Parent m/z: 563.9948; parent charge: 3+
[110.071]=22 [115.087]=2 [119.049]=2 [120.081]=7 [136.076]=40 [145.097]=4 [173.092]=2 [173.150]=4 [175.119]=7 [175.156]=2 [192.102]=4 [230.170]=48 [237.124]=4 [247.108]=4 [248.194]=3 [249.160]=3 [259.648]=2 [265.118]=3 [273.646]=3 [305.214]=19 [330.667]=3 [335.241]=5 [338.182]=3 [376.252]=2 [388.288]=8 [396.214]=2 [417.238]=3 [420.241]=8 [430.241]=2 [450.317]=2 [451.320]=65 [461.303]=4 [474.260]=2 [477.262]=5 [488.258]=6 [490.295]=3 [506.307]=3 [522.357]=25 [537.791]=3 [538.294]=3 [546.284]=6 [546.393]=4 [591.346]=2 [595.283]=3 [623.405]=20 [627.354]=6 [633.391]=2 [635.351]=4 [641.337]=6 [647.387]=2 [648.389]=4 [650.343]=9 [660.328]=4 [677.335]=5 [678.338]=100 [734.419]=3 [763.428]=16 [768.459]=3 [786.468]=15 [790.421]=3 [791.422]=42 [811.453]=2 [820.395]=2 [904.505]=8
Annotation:
- 136.076: Imm-Y
- 145.097: int TA-CO
- 173.092: int TA
- 237.124: int YT-CO
- 247.108: int YT-H2O
- 265.118: int YT
- 305.214: tag ion
- 420.241: b1
- 451.320: y1
- 477.262: b2
- 522.357: y2
- 546.284: b3-H2O
- 623.405: y3
- 627.354: y9-NH3(2+)
- 650.343: a4
- 660.328: b4-H2O
- 678.338: b4
- 763.428: a5
- 768.459: y4-H2O
- 786.468: y4
- 791.422: b5
- 904.505: b6
Peptide: [+304.2071]-DGSNIIYTAK[+304.2071] - 0.99
Elemental formula: C63[13C]14H126N14[15N]4O23; Precursor mass error: +1.9 ppm; Source protein: DnaJ homolog subfamily B member 4 (DNAJB4, Q9UDY4); Location: 246-255
Likely also present: [+304.2071]-TIEYLQPNPASR [z=3] - y1 175.119, y4 430.241, y6 641.337, b3 648.389, b4 811.453

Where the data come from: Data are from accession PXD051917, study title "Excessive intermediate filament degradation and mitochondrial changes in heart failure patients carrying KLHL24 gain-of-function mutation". Biological source: Homo sapiens. Proteins were cut into peptides with trypsin. MS instrument: Orbitrap Exploris 480 | fragmentation: HCD.